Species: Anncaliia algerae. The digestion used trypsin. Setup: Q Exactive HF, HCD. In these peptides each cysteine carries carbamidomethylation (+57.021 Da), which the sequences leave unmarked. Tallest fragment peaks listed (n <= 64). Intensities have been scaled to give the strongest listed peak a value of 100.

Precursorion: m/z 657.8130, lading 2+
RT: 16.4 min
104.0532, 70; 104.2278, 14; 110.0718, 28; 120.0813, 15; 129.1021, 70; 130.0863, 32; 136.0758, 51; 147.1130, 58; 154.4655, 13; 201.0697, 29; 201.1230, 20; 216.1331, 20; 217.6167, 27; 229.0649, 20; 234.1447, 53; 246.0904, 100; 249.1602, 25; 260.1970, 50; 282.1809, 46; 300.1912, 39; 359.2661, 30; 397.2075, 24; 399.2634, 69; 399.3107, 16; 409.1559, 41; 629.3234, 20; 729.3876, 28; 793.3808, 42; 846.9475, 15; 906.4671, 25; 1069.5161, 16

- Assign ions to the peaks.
  147.1130: y1 +K
234.1447: y2 +S
793.3808: y7
906.4671: y8 +L
1069.5161: y9 +Y
246.0904: b2 +MN
409.1559: b3 +Y
129.1021: y1-18
130.0863: y1-17
216.1331: y2-18
629.3234: y6-17
729.3876: y7-64
229.0649: b2-17
104.0532: imm(M)
136.0758: imm(Y)

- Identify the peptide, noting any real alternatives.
  1. MNYLM[Oxidation]QQGVSK (confidence 0.99)